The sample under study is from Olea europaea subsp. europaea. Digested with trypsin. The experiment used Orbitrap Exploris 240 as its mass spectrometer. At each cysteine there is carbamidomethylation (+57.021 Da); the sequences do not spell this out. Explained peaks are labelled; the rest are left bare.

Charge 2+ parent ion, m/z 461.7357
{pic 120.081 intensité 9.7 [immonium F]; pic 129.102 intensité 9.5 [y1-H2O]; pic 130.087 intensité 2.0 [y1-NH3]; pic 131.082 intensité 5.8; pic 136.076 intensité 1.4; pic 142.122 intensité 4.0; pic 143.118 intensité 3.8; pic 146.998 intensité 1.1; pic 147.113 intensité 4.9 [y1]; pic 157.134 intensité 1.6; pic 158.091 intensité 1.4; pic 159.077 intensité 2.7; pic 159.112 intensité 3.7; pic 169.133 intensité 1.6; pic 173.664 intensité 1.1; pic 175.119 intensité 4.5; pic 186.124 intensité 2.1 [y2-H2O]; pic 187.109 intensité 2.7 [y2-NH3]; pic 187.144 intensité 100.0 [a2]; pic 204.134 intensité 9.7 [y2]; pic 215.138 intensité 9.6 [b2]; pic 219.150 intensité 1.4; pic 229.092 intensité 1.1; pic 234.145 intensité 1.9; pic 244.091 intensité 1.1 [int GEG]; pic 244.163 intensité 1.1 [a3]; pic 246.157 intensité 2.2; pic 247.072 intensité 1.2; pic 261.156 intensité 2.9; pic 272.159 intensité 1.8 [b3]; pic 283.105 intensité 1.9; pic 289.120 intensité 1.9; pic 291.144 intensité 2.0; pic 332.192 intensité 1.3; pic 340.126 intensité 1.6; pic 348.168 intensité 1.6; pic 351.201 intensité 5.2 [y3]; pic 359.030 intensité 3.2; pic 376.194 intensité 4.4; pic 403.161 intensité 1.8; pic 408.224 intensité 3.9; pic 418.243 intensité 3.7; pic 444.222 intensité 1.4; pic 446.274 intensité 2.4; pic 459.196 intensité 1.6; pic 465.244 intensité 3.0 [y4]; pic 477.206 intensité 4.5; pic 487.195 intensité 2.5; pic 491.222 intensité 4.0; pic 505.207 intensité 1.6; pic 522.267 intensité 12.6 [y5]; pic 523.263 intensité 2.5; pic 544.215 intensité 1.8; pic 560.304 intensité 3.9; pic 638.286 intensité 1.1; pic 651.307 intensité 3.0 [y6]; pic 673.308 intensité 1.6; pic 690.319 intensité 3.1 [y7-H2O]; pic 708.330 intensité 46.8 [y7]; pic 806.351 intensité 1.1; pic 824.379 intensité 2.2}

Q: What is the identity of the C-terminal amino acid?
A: Lysine, written K.

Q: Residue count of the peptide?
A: Its length is 9 residues.

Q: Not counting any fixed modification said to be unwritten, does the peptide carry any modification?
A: No, nothing to report.

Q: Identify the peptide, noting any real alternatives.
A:
- TLGEGNFGK	99%

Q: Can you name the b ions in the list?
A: b2 and b3.